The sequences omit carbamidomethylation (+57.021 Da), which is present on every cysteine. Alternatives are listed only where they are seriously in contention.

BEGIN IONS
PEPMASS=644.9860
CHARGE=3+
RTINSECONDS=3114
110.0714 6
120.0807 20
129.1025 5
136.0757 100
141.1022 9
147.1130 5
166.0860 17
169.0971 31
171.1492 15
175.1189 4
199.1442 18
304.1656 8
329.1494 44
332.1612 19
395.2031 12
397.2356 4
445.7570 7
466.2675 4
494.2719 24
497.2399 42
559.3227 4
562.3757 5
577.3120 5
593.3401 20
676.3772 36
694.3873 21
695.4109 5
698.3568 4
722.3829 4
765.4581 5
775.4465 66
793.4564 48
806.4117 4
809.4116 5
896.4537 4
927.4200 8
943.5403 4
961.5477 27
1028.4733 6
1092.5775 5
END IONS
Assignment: VVLPSYM(ox)VTGGDGFSM(ox)IK [0.90]
Modifications: oxidation on M7 and oxidation on M16; Mass error: -0.6 ppm; Explained intensity: 27%; Cleavages seen: 6 of 17; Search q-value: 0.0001; Observed mass: 1931.936 Da
Annotation:
- immonium F, 120.0807
- y1-H2O, 129.1025
- immonium Y, 136.0757
- y1, 147.1130
- a2, 171.1492
- b2, 199.1442
- y6, 698.3568
- b7, 806.4117
- y9, 927.4200
- y10, 1028.4733

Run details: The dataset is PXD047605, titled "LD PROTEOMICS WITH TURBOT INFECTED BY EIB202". The sample was obtained from Scophthalmus maximus. Peptides were generated by digestion with trypsin. Fragmentation was carried out by HCD, with Q Exactive HF as the instrument.